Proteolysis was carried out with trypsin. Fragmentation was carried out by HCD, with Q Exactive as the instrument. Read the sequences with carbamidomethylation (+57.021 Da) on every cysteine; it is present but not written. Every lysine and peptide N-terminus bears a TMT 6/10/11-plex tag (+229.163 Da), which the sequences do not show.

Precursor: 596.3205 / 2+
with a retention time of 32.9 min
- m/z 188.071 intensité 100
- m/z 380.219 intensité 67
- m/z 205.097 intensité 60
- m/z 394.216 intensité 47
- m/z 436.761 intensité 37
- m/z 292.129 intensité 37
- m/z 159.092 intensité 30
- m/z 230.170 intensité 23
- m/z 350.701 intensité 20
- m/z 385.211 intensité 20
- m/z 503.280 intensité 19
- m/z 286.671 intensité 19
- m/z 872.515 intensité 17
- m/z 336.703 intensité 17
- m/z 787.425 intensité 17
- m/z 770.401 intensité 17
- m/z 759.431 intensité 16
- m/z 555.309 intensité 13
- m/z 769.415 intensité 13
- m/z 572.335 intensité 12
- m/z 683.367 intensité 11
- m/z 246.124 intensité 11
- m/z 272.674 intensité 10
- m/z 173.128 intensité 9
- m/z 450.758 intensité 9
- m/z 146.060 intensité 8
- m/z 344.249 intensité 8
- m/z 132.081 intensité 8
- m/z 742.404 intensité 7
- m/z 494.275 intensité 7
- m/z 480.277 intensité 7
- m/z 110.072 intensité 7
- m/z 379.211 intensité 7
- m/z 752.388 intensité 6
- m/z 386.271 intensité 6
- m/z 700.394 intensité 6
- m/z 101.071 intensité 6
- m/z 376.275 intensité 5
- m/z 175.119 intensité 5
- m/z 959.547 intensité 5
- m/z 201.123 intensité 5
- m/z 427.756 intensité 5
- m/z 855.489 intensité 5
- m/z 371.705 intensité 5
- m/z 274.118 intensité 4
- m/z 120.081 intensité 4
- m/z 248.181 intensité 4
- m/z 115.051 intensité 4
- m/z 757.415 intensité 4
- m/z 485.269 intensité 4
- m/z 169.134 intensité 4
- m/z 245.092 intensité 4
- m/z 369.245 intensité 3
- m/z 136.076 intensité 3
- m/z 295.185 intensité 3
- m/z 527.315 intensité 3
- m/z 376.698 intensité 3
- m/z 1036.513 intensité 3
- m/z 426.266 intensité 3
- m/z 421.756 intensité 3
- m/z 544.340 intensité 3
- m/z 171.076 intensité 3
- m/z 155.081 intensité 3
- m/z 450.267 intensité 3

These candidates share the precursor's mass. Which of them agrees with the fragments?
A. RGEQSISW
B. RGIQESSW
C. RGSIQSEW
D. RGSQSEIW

Chosen: A (RGEQSISW). In terms of matched b and y ions, the counts are 10 for A, 5 for B, 3 for C and 3 for D.

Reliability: 99%
Assigned peaks:
* 101.071 = imm(Q)
* 159.092 = imm(W)
* 173.128 = internal SI-28
* 201.123 = internal SI
* 205.097 = y1
* 230.170 = cleaved tag
* 274.118 = y2-18
* 292.129 = y2
* 350.701 = b4(2+)
* 385.211 = b5-18(2+)
* 386.271 = b1
* 394.216 = b5(2+)
* 426.266 = b2-17
* 450.758 = b6(2+)
* 485.269 = b7-18(2+)
* 494.275 = b7(2+)
* 544.340 = a3
* 555.309 = b3-17
* 572.335 = b3
* 683.367 = b4-17
* 700.394 = b4
* 759.431 = a5
* 769.415 = b5-18
* 770.401 = b5-17
* 787.425 = b5